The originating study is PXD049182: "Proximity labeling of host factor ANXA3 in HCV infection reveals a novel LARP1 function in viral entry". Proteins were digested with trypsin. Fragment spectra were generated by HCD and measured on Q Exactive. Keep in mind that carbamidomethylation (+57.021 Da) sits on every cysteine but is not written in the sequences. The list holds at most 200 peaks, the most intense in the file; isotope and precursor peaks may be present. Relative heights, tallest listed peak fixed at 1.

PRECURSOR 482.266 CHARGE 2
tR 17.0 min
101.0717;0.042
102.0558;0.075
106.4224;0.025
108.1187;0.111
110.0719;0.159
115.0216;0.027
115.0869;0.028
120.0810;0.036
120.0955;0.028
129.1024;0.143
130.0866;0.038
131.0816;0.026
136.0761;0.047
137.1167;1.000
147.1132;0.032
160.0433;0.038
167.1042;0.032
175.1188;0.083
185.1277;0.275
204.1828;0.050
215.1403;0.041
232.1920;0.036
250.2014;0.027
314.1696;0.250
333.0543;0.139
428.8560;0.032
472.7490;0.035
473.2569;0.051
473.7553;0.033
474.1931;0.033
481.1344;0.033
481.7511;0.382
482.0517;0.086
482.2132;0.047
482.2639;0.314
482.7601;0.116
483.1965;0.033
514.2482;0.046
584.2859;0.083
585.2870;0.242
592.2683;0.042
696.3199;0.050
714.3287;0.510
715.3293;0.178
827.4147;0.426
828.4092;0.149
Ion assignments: 185.1277: y1, 314.1696: y2, 514.2482: y4, 585.2870: y5, 714.3287: y6, 827.4147: y7, 250.2014: b2, 696.3199: y6-H2O, 232.1920: b2-H2O, 473.2569: prec-H2O^2, 482.2639: prec^2, 102.0558: imm(E), 473.7553: prec-H2O^2 M+1, 715.3293: y6 M+1
Sequence: K(+8.01)LEAAEER(+10.01)
Estimated confidence: firm
Other contenders: none
PTMs: a heavy SILAC label on K1 and a heavy SILAC label on R8
Monoisotopic mass: 962.5152 Da
Share of listed intensity explained: 44%
Bond coverage: 6 of 7
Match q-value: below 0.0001
Neutral mass: 962.517 Da
Order not fixed by the main ion series: A5-E6